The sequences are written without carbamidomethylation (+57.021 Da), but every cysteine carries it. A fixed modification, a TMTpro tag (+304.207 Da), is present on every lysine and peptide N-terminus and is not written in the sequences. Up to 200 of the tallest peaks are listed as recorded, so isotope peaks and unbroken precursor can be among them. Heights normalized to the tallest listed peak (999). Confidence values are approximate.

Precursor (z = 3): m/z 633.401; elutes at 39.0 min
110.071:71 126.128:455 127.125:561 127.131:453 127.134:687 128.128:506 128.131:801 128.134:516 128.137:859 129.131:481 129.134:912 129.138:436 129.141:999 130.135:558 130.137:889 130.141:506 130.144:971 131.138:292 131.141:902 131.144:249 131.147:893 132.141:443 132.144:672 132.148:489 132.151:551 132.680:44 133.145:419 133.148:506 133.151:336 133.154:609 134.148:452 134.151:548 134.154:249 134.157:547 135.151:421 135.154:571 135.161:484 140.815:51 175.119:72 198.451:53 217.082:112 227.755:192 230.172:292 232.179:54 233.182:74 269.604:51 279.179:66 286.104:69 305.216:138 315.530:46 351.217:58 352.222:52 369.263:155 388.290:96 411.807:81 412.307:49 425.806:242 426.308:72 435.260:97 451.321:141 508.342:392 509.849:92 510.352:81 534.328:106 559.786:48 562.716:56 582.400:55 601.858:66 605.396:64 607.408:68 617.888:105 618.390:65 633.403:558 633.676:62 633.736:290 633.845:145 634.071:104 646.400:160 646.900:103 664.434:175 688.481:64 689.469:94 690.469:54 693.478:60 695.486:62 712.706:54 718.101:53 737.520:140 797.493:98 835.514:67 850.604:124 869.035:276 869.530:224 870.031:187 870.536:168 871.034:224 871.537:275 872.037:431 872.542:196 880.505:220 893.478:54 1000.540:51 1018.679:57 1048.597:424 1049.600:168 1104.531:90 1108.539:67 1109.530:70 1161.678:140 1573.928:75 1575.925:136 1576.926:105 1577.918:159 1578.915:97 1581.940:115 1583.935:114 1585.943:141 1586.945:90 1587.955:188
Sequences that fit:
1. KLPASEGVGK, confident, 99%
PTMs: only the fixed ones
Elemental formula: C67[13C]21H151N15[15N]6O23
Monoisotopic mass: 1897.1818 Da
Backbone bonds with an ion: 7 of 9
From protein: WD repeat-containing protein 7 (WDR7, Q9Y4E6)
Residues: 868-877
Species: Homo sapiens
Measured neutral mass: 1897.181 Da
Order not shown by the fragments: P3-A4, S5-E6
Labelled peaks:
  451.321 y1
  508.342 y2
  607.408 y3
  664.434 y4
  880.505 y6
  1048.597 y8
  1161.678 y9
  737.520 b1
  369.263 b1 2+
  850.604 b2
  425.806 b2 2+
  1018.679 b4
  509.849 b4 2+
  617.888 b6 2+
  646.400 b7 2+
  633.403 parent 3+
  305.216 intact tag
  126.128 reporter
  127.125 reporter
  127.131 reporter
  127.134 reporter
  128.128 reporter
  128.131 reporter
  128.134 reporter
  128.137 reporter
  129.131 reporter
  129.134 reporter
  129.138 reporter
  129.141 reporter
  130.135 reporter
  130.137 reporter
  130.141 reporter
  130.144 reporter
  131.138 reporter
  131.141 reporter
  131.144 reporter
  131.147 reporter
  132.141 reporter
  132.144 reporter
  132.148 reporter
  132.151 reporter
  133.145 reporter
  133.148 reporter
  133.151 reporter
  133.154 reporter
  134.148 reporter
  134.151 reporter
  134.154 reporter
  134.157 reporter
  135.151 reporter
  135.154 reporter
  135.161 reporter
  426.308 b2 2+ M+1
  510.352 b4 2+ M+1
  618.390 b6 2+ M+1
  633.736 parent 3+ M+1
  634.071 parent 3+ M+2
  646.900 b7 2+ M+1
  1049.600 y8 M+1

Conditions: The origin of the sample is Homo sapiens. Experimental condition: material: cells. The peptides come from proteins digested with trypsin. Fragmentation type: HCD.